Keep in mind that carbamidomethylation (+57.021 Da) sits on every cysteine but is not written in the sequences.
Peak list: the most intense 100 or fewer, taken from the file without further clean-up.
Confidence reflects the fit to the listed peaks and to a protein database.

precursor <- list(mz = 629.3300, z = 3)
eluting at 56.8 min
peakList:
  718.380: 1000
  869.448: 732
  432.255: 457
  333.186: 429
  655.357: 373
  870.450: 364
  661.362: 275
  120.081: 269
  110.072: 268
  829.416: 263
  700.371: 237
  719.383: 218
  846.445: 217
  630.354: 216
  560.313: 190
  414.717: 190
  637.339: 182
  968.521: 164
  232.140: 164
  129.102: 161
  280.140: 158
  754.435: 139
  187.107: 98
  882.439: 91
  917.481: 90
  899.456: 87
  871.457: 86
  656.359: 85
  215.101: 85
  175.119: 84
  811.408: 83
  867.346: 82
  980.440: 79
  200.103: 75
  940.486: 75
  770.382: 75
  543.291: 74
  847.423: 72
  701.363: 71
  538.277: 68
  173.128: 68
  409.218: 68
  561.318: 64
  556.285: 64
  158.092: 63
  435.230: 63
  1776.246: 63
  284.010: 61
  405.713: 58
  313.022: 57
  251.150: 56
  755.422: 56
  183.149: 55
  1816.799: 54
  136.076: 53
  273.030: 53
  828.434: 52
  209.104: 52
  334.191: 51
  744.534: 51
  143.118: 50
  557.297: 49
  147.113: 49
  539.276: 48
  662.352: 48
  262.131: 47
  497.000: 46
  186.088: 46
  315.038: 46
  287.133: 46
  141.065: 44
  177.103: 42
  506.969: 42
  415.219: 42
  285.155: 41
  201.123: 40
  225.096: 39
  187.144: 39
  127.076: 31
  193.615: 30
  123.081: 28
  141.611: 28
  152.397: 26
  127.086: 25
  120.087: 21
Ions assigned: y1 at 175.119, y2 at 232.140, y3 at 333.186, y4 at 432.255, y5 at 560.313, y6 at 661.362, y7 at 718.380, y8 at 846.445, y9 at 917.481, b4 at 409.218, b5 at 556.285, b6 at 655.357, b7 at 754.435, b8 at 869.448, b8²⁺ at 435.230, b9 at 968.521, y1-NH3 at 158.092, y5-NH3 at 543.291, y7-H2O at 700.371, y7-NH3 at 701.363, y8-H2O at 828.434, y8-NH3 at 829.416, y8-H2O²⁺ at 414.717, y9-H2O at 899.456, b5-H2O at 538.277, b6-H2O at 637.339, b17-NH3²⁺ at 847.423, a2 at 143.118, internal VT-CO at 173.128, internal QG at 186.088, internal VD-CO at 187.107, internal AQ at 200.103, internal VT at 201.123, internal AH at 209.104, internal VD at 215.101, internal QGT at 287.133, immonium H at 110.072, immonium F at 120.081, y3 isotope at 334.191, y8-H2O²⁺ isotope at 415.219, b5-H2O isotope at 539.276, y5 isotope at 561.318, b6 isotope at 656.359, y7 isotope at 719.383, b8 isotope at 870.450, b8 2nd isotope at 871.457
Interpretation: VAHTFVVDVAQGTQVTGR via the M+1 peak 0.85 or anything else 0.15
Elemental formula: C82H133N25O26
Intensity explained: 77%
Protein: Proliferation-associated protein 2G4 (PA2G4, Q9UQ80)
Organism: Homo sapiens
Residues the ladder does not order: V1-T4

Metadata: Organism: Homo sapiens. Spectra were acquired by HCD fragmentation.